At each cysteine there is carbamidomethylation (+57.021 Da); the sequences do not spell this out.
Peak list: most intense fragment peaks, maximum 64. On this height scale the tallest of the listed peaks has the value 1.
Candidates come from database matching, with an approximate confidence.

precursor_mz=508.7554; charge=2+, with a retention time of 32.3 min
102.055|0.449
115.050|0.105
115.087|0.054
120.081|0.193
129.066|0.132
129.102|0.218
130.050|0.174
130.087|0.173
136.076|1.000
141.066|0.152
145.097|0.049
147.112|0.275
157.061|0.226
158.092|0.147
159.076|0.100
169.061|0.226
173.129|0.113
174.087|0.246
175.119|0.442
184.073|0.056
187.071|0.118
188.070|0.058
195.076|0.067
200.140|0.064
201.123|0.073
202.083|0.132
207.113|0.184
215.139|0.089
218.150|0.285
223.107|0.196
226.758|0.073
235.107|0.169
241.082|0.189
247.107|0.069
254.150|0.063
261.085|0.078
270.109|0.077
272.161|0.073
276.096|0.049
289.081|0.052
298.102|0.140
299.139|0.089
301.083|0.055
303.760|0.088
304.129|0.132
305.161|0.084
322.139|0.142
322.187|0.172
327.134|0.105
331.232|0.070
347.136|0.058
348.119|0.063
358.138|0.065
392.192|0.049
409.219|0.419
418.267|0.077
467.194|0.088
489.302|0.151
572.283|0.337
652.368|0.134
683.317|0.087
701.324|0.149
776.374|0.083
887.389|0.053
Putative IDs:
1. NSYYASIAK (0.99)
Mods: none; Molecular formula: C46H69N11O15; Precursor mass error: -1.2 ppm; Bonds covered: 7 of 8; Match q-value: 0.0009; Order not shown by the fragments: N1-S2
Peak identities: 129.102 -> y1-H2O, 130.087 -> y1-NH3, 136.076 -> imm Y, 147.112 -> y1, 174.087 -> a2, 184.073 -> b2-H2O, 200.140 -> y2-H2O, 201.123 -> y2-NH3, 202.083 -> b2, 218.150 -> y2, 254.150 -> int(ASI-H2O), 272.161 -> int(ASI), 304.129 -> int(YAS-H2O), 322.139 -> int(YAS), 331.232 -> y3, 347.136 -> b3-H2O, 348.119 -> b3-NH3, 418.267 -> y4, 489.302 -> y5, 652.368 -> y6
Further peaks fit a co-eluting peptide: EGEEYSFR (2+), giving 175.119 -> y1, 187.071 -> b2, 322.187 -> y2, 409.219 -> y3, 572.283 -> y4, 701.324 -> y5, 887.389 -> y7

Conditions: Organism of origin: Drosophila melanogaster. The protease used was trypsin. Mass spectrometer Q Exactive, fragmentation HCD.